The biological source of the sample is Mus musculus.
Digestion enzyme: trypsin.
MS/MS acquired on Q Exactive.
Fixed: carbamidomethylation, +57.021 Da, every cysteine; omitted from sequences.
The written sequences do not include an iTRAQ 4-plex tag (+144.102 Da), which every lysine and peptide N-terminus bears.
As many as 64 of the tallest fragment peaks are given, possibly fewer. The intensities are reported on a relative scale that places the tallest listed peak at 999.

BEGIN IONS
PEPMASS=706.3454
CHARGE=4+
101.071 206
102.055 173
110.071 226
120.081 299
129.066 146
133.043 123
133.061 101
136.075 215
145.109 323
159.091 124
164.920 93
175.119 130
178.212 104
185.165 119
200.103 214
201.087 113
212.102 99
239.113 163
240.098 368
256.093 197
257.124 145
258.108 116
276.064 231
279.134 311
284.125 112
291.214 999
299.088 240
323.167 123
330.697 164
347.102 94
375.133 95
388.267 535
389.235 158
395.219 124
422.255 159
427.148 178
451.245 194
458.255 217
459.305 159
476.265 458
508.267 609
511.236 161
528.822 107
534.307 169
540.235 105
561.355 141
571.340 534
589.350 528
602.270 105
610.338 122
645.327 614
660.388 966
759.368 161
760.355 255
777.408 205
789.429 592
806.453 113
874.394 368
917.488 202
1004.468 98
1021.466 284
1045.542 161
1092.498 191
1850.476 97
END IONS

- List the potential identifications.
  {"MLSLAEQQLVDCAQAFNNHGCK": "almost certain, 99%"}

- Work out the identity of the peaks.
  [(291.214, "y1"), (451.245, "y2"), (508.267, "y3"), (645.327, "y4"), (323.167, "y4++"), (759.368, "y5"), (389.235, "b2"), (476.265, "b3"), (589.350, "b4"), (660.388, "b5"), (789.429, "b6"), (917.488, "b7"), (1045.542, "b8"), (458.255, "b3-H2O"), (571.340, "b4-H2O"), (561.355, "a4"), (200.103, "int AQ"), (201.087, "int AE"), (240.098, "int EQ-H2O"), (257.124, "int QQ"), (258.108, "int EQ"), (276.064, "int DC"), (347.102, "int DCA"), (375.133, "int VDC"), (101.071, "Q immonium"), (102.055, "E immonium"), (110.071, "H immonium"), (120.081, "F immonium"), (133.043, "C(cam) immonium"), (145.109, "whole tag")]

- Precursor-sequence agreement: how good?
  The theoretical m/z is 706.3461, which gives an error of -1.0 ppm.